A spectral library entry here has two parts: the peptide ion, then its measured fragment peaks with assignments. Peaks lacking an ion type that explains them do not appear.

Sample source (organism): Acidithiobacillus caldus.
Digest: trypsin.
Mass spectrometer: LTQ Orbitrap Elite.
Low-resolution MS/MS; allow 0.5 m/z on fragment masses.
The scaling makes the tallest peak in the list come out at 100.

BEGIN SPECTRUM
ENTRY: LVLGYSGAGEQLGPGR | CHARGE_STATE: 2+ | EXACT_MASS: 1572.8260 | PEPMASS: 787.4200
No. m/z Height assignment
1 329.2 20 y3
2 386.2 52 y4
3 499.3 24 y5
4 500.3 11 y5 13C
5 518.3 26 a5
6 546.4 18 b5
7 609.3 22 y6-H2O
8 624.8 10 y13^2+
9 627.4 18 y6
10 672.4 16 b7-H2O
11 681.4 87 y14^2+
12 778.4 100 p-H2O^2+
13 813.4 66 y8
14 884.5 16 y9
15 885.5 8 y9 13C
16 941.5 33 y10
17 942.5 19 y10 13C
18 947.5 11 b10
19 1028.5 77 y11
20 1029.5 35 y11 13C
21 1057.4 8 b11-H2O
22 1058.5 25 b11-NH3
23 1075.5 15 b11
24 1170.6 7 b12-H2O
25 1188.6 35 b12
26 1189.6 18 b12 13C
27 1191.6 13 y12
28 1217.6 30 a13
29 1245.7 24 b13
30 1246.7 15 b13 13C
31 1248.6 23 y13
32 1249.6 11 y13 13C
33 1361.7 7 y14
END SPECTRUM
How sure: 99%

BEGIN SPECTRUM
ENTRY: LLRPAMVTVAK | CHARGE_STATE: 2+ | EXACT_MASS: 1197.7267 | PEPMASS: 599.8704
No. m/z Height assignment
1 199.1 6 a2
2 200.0 8 y2-H2O
3 218.1 22 y2
4 227.1 5 b2
5 317.2 11 y3
6 366.2 6 b3-NH3
7 383.2 25 b3
8 391.2 8 b7^2+
9 441.8 33 b8^2+
10 526.8 13 b10^2+
11 590.9 48 p-H2O^2+
12 654.4 3 a6
13 682.4 19 b6
14 683.2 11 b6 13C
15 781.5 30 b7
16 816.5 46 y8
17 864.5 37 b8-H2O
18 882.5 60 b8
19 883.5 30 b8 13C
20 953.6 20 a9
21 955.5 7 y9-NH3
22 981.6 74 b9
23 982.6 36 b9 13C
24 1035.6 3 b10-NH3
25 1052.6 100 b10
26 1053.6 41 b10 13C
END SPECTRUM
How sure: 99%

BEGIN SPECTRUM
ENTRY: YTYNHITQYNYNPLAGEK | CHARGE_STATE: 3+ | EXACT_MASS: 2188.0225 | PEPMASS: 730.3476
No. m/z Height assignment
1 237.1 6 a2
2 265.1 4 b2
3 307.7 4 y6^2+
4 315.2 5 y3-H2O
5 333.2 6 y3
6 404.2 10 y4
7 503.3 6 y9^2+
8 511.3 19 b8^2+
9 517.4 12 y5
10 584.8 14 y10^2+
11 614.4 100 y6
12 615.4 18 y6 13C
13 649.9 37 b10^2+
14 711.5 27 y7-NH3
15 788.5 31 b12^2+
16 891.6 82 y8
17 892.5 33 y8 13C
18 893.5 35 b7 or b14^2+
19 963.1 38 y16^2+
20 1005.6 66 y9
21 1021.6 22 b8
22 1022.6 18 b8 13C
23 1151.6 3 y10-NH3
24 1168.6 14 y10
25 1169.6 4 y10 13C
26 1184.7 20 b9
27 1185.6 10 b9 13C
28 1281.6 3 b10-NH3
29 1298.7 10 b10
30 1461.7 7 b11
END SPECTRUM
How sure: 99%

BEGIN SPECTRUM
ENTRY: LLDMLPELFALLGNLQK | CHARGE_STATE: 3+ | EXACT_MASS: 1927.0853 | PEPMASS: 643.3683
No. m/z Height assignment
1 227.1 7 b2
2 502.4 16 y4
3 542.3 18 y5-NH3
4 559.4 100 y5
5 572.4 29 b10^2+
6 628.9 74 b11^2+
7 672.0 12 y12^2+
8 672.5 43 y6
9 685.5 38 b12^2+
10 714.0 13 b13^2+
11 728.4 5 y13^2+
12 784.5 7 a7
13 827.5 10 b15^2+
14 842.5 8 y15-H2O^2+
15 851.5 24 y15^2+
16 856.6 10 y8
17 1125.6 3 b10-H2O
18 1126.7 2 b10-H2O 13C
19 1143.7 34 b10
20 1144.8 18 b10 13C
21 1256.7 21 b11
END SPECTRUM
How sure: 99%

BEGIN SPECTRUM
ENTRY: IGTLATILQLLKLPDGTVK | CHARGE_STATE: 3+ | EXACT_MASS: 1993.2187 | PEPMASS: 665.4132
No. m/z Height assignment
1 367.2 6 b4-H2O
2 385.2 3 b4
3 404.3 4 y4
4 429.2 5 y8^2+
5 438.2 6 b5-H2O
6 539.4 6 b6-H2O
7 606.4 15 y11^2+
8 616.3 24 y6
9 719.4 9 y13^2+
10 729.4 5 y7
11 770.0 72 y14^2+
12 805.5 100 y15^2+
13 862.5 29 y16^2+
14 912.6 16 y17^2+
15 941.1 21 y18^2+
16 1137.6 3 b11
17 1138.8 2 b11 13C
END SPECTRUM
How sure: 99%

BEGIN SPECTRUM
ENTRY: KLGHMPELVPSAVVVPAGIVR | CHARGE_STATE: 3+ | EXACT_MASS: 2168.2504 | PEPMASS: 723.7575
No. m/z Height assignment
1 306.7 4 y6^2+
2 356.3 4 y7^2+
3 436.3 2 b4
4 444.3 4 y4
5 503.3 27 b9^2+
6 515.4 2 y5
7 573.9 4 y12-H2O^2+
8 582.9 58 y12^2+
9 612.5 100 y6
10 613.5 25 y6 13C
11 630.9 31 b12^2+
12 680.5 63 b13^2+
13 711.6 52 y7
14 712.5 21 y7 13C
15 730.0 9 b14^2+
16 779.5 76 b15^2+
17 810.6 64 y8
18 811.7 10 y8 13C
19 909.7 21 y9
20 910.6 11 y9 13C
21 1005.7 52 b9
22 1006.7 29 b9 13C
23 1067.7 2 y11
24 1164.8 11 y12
25 1165.9 5 y12 13C
26 1260.8 2 b12
27 1359.7 2 b13
END SPECTRUM
How sure: 99%